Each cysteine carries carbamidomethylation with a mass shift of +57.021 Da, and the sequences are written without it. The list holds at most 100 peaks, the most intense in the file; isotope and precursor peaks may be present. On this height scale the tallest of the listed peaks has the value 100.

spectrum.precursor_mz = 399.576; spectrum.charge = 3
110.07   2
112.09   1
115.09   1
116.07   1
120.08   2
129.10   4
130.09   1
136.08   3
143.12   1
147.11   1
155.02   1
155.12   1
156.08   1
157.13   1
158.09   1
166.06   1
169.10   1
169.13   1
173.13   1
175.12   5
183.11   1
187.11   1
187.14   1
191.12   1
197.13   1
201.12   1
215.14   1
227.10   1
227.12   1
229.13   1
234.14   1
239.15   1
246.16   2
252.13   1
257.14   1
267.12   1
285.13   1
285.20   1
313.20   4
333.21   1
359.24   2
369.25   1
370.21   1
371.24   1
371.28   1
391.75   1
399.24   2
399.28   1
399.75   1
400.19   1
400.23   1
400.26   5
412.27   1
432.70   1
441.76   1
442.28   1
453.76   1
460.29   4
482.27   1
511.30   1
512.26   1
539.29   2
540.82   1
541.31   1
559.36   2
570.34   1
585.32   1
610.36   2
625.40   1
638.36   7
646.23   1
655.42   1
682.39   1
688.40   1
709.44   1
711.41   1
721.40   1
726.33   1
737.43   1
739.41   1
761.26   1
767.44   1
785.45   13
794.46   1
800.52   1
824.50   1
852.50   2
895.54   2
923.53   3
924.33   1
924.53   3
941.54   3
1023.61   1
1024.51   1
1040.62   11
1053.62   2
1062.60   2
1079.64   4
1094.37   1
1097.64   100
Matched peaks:
112.09 immonium R-NH3
129.10 a2
158.09 y1-NH3
173.13 internal-VT-CO
175.12 y1
183.11 internal-VT-H2O
187.14 internal-TL-CO
197.13 internal-TL-H2O
201.12 internal-VT
215.14 internal-TL
227.10 internal-PE
229.13 y2-NH3
246.16 y2
313.20 internal-GVR
359.24 y3
412.27 b4
442.28 y4-H2O
460.29 y4
482.27 internal-VRPE
559.36 y5
610.36 a6
638.36 b6
688.40 y6
709.44 a7
737.43 b7
767.44 y7-H2O
785.45 y7
1040.62 y9
1079.64 y10-H2O
1097.64 y10
Proposed sequence: VGVRPEVTLAR
Confidence: 99%
Formula: C52H93N17O15 | Calculated monoisotopic mass: 1195.7037 Da | Intensity explained: 72% | Backbone bonds with an ion: 9 of 10 | Measured neutral mass: 1195.706 Da | Specificity: one end was not made by the enzyme | Order taken from the database: V3-R4

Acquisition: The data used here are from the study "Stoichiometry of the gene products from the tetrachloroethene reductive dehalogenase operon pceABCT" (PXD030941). Digestion protease: trypsin. Instrument used: Orbitrap Exploris 480.